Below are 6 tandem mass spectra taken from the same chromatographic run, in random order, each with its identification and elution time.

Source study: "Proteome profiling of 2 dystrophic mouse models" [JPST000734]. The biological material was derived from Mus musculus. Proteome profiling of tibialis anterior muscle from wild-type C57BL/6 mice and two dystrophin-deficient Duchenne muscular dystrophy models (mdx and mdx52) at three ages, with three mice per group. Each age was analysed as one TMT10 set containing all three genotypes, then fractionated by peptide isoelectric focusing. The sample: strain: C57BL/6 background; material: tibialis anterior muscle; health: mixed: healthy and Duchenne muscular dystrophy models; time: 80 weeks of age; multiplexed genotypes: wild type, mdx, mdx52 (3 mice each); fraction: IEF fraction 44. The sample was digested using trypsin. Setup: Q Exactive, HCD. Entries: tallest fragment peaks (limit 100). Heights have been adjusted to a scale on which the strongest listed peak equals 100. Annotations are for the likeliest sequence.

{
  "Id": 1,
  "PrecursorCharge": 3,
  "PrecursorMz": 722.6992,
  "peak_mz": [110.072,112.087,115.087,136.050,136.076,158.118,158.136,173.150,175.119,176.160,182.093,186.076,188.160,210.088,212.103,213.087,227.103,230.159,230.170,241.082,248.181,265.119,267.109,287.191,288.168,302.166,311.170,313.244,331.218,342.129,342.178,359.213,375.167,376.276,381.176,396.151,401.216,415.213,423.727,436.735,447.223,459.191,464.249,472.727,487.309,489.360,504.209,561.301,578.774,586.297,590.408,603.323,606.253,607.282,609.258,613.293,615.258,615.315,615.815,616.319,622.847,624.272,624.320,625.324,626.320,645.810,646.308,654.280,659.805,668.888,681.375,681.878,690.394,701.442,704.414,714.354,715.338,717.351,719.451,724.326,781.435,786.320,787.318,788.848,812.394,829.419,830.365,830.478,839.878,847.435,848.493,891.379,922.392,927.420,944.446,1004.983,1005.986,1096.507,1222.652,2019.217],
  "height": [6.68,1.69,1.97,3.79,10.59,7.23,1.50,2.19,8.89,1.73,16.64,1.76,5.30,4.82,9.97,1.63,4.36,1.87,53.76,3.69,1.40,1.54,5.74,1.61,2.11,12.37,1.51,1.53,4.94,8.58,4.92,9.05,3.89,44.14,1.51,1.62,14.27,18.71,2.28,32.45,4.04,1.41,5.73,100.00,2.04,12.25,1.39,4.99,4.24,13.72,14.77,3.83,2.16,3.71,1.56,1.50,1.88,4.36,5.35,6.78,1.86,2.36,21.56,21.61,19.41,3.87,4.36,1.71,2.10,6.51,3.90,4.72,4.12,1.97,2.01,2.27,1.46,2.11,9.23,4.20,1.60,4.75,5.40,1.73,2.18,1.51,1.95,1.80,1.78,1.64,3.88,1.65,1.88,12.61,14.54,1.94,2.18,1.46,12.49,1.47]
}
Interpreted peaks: y1 = 376.276, y2 = 489.360, y3 = 590.408, y4 = 719.451, y5 = 848.493, y8 = 1222.652, b1 = 287.191, b2 = 447.223, b3 = 603.323, b3^2 = 302.166, b5 = 829.419, b5^2 = 415.213, b6 = 944.446, b6^2 = 472.727, b9^2 = 659.805, b10^2 = 724.326, b11^2 = 788.848, y4-H2O = 701.442, y5-H2O = 830.478, b3-NH3 = 586.297, b4-NH3^2 = 342.178, b5-NH3 = 812.394, b6-NH3 = 927.420, b12-H2O^2 = 830.365, internal PN = 212.103, internal DP = 213.087, internal PE = 227.103, internal PED = 342.129, internal PNY = 375.167, internal PNYE = 504.209, imm. R-NH3 = 112.087, imm. Y = 136.076, tag ion = 230.170
Peptide: (+229.16)-GC(+57.02)RPEDPNYEETIK(+229.16), 90%
Recorded at 27.9 min

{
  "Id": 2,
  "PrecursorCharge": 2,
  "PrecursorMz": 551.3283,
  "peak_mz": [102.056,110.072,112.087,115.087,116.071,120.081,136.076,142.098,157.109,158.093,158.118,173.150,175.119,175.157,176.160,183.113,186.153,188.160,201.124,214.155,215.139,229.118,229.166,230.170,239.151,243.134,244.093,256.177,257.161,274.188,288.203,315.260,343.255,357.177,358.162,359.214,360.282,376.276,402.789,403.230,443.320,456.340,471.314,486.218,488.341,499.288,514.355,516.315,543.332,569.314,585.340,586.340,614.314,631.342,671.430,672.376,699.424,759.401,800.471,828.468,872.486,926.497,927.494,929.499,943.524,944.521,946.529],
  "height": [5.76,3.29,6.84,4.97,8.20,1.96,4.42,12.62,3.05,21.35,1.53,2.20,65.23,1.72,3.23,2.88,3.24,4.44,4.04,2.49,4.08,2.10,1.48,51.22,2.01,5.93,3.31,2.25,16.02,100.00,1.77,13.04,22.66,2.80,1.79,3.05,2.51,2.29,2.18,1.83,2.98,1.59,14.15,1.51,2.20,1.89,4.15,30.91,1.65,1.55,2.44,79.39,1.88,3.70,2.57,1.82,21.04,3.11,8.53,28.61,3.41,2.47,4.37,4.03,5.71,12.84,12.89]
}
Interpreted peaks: y1 = 175.119, y2 = 274.188, y3 = 403.230, y4 = 516.315, y5 = 631.342, y6 = 759.401, b1 = 343.255, b2 = 471.314, b3 = 586.340, b4 = 699.424, b5 = 828.468, y1-H2O = 157.109, y1-NH3 = 158.093, y2-H2O = 256.177, y2-NH3 = 257.161, y4-NH3 = 499.288, y5-NH3 = 614.314, b3-NH3 = 569.314, a1 = 315.260, a2 = 443.320, a4 = 671.430, a5 = 800.471, internal DL-CO = 201.124, internal LE-CO = 215.139, internal DL = 229.118, internal LE = 243.134, internal QD = 244.093, internal QDL = 357.177, internal DLE = 358.162, internal QDLE = 486.218, imm. E = 102.056, imm. R-NH3 = 112.087, tag ion = 230.170
Peptide: (+229.16)-LQDLEVR, 99%
Recorded at 39.7 min

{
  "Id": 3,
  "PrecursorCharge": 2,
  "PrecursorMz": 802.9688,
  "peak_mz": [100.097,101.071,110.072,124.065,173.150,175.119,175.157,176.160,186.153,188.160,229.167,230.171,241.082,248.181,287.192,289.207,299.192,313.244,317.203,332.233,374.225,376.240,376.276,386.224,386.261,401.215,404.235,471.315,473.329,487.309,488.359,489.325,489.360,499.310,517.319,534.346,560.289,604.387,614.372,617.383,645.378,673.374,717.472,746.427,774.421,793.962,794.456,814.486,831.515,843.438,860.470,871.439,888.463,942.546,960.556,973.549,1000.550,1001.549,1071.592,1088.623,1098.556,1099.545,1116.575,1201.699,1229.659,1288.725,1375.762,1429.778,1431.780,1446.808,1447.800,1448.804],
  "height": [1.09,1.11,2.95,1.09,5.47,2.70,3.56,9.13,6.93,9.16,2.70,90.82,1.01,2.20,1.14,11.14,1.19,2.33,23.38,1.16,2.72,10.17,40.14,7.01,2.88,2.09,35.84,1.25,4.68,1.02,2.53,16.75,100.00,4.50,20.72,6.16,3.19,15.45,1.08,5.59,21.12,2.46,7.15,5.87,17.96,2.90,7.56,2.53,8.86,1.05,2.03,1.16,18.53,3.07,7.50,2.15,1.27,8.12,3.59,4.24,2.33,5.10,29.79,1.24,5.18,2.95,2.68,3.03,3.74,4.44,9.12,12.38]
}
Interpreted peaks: y1 = 376.276, y2 = 489.360, y3 = 604.387, y4 = 717.472, y5 = 831.515, y6 = 960.556, y7 = 1088.623, y8 = 1201.699, y9 = 1288.725, b1 = 317.203, b2 = 404.235, b3 = 517.319, b4 = 645.378, b5 = 774.421, b6 = 888.463, b7 = 1001.549, b8 = 1116.575, b9 = 1229.659, y5-NH3 = 814.486, y6-H2O = 942.546, y7-NH3 = 1071.592, b2-H2O = 386.224, b3-H2O = 499.310, b6-NH3 = 871.439, b8-H2O = 1098.556, b8-NH3 = 1099.545, a1 = 289.207, a2 = 376.240, a3 = 489.325, a4 = 617.383, a5 = 746.427, a6 = 860.470, a7 = 973.549, precursor-H2O^2 = 793.962, precursor-NH3^2 = 794.456, imm. Q = 101.071, tag ion = 230.171
Peptide: (+229.16)-SSLQENLDLK(+229.16), 99%
Recorded at 42.5 min

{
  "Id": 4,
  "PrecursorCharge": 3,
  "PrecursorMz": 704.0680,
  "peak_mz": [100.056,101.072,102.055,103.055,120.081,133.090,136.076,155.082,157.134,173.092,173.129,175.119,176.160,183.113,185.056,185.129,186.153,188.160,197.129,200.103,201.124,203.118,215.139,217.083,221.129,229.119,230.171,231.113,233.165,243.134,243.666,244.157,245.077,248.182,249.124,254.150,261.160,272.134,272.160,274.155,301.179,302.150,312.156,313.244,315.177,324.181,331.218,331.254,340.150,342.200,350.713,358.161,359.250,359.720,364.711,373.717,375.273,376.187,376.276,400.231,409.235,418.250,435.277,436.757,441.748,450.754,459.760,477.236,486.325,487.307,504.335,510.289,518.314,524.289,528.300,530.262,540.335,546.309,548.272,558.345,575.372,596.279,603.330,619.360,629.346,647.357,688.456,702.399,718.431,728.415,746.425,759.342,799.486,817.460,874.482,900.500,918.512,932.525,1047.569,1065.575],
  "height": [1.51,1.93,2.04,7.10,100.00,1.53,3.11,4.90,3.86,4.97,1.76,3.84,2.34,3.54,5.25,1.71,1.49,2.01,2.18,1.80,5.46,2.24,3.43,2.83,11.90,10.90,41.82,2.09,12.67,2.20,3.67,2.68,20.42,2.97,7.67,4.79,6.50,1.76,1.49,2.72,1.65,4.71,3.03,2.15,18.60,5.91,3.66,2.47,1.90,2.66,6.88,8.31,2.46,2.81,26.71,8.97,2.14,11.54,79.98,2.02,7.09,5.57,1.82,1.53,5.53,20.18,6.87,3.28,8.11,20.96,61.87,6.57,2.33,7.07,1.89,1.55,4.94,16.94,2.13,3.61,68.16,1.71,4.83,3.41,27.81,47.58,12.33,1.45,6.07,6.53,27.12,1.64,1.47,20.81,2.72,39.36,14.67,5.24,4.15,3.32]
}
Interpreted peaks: y1 = 376.276, y2 = 504.335, y3 = 575.372, y4 = 688.456, y6 = 932.525, b1 = 331.218, b2 = 418.250, b3 = 546.309, b4 = 647.357, b5 = 746.425, b6 = 817.460, b7 = 918.512, b8 = 1065.575, y1-NH3 = 359.250, y2-H2O = 486.325, y2-NH3 = 487.307, y2-NH3^2 = 244.157, y3-NH3 = 558.345, y5-H2O = 799.486, b3-H2O = 528.300, b4-H2O = 629.346, b5-H2O = 728.415, b7-H2O = 900.500, b8-H2O = 1047.569, a3 = 518.314, a4 = 619.360, a5 = 718.431, internal AT-H2O = 155.082, internal LA-CO = 157.134, internal AT = 173.092, internal TV-CO = 173.129, internal TV-H2O = 183.113, internal LA = 185.129, internal AQ = 200.103, internal TV = 201.124, internal EL-CO = 215.139, internal DE-CO = 217.083, internal TF-CO = 221.129, internal LD = 229.119, internal TF-H2O = 231.113, internal FL-CO = 233.165, internal EL = 243.134, internal DE = 245.077, internal TF = 249.124, internal TVA-H2O = 254.150, internal FL = 261.160, internal TVA = 272.160, internal LDE-H2O = 340.150, internal LDE = 358.161, internal FLD = 376.187, internal TFLD = 477.236, imm. Q = 101.072, imm. E = 102.055, imm. F = 120.081, tag ion = 230.171
Peptide: (+229.16)-TSQTVATFLDELAQK(+229.16), 99%
Recorded at 59.0 min

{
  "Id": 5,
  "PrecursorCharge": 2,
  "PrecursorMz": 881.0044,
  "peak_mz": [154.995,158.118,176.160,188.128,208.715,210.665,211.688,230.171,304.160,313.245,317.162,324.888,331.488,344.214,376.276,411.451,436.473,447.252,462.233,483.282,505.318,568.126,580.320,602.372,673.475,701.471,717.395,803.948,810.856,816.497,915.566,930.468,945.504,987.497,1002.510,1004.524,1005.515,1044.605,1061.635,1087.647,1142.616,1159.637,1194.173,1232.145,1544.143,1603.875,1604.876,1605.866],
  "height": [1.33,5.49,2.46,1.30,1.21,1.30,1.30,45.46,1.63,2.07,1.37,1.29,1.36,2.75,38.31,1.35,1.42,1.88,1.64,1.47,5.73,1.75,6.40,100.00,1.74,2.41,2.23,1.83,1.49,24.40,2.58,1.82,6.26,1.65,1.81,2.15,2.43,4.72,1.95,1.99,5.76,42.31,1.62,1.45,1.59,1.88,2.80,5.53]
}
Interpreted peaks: y1 = 376.276, y2 = 505.318, y3 = 602.372, y4 = 717.395, y6 = 945.504, b1 = 344.214, b2 = 701.471, b3 = 816.497, b4 = 915.566, b5 = 1044.605, b6 = 1159.637, b6^2 = 580.320, b6-NH3 = 1142.616, a2 = 673.475, tag ion = 230.171
Peptide: (+229.16)-NK(+229.16)DVEDPEK(+229.16), 99%
Recorded at 21.7 min

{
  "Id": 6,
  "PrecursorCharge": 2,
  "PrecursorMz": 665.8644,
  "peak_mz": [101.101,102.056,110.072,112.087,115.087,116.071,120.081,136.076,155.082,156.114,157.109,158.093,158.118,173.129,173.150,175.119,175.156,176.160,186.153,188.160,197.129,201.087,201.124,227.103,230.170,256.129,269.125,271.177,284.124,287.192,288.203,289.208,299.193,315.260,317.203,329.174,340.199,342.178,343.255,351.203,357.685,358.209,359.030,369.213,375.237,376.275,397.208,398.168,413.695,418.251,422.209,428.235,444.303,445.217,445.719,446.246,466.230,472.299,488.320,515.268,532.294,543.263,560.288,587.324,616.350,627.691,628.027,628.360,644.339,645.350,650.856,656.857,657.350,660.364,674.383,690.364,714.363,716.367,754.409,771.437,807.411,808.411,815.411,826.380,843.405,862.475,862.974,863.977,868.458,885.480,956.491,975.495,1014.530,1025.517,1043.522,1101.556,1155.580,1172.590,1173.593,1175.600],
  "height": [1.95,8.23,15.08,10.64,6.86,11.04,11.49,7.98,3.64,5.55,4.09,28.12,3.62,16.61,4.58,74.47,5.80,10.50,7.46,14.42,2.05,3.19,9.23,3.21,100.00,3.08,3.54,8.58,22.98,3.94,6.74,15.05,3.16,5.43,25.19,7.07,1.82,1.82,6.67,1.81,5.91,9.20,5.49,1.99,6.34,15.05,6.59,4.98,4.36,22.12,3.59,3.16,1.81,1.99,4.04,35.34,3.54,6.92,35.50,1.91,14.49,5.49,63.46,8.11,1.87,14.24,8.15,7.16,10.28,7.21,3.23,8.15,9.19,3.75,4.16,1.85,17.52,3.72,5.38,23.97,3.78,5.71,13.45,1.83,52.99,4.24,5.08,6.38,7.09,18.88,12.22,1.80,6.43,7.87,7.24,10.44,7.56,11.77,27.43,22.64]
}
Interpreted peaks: y1 = 175.119, y2 = 288.203, y3 = 375.237, y4 = 488.320, y6 = 674.383, y7 = 771.437, y8 = 885.480, y9 = 1014.530, b1 = 317.203, b2 = 446.246, b3 = 560.288, b5 = 714.363, b6 = 843.405, b7 = 956.491, b8 = 1043.522, y1-H2O = 157.109, y1-NH3 = 158.093, y2-NH3 = 271.177, y3-NH3 = 358.209, y7-NH3 = 754.409, y8-NH3 = 868.458, b2-H2O = 428.235, b3-NH3 = 543.263, b6-NH3 = 826.380, b8-H2O = 1025.517, a1 = 289.208, a2 = 418.251, a3 = 532.294, a6 = 815.411, precursor-H2O^2 = 656.857, internal PG = 155.082, internal IS-CO = 173.129, internal IS = 201.124, internal NPG = 269.125, internal PGE = 284.124, internal PGEI = 397.208, internal ENPG = 398.168, imm. E = 102.056, imm. R-NH3 = 112.087, tag ion = 230.170
Peptide: (+229.16)-SENPGEISLR, 99%
Recorded at 31.2 min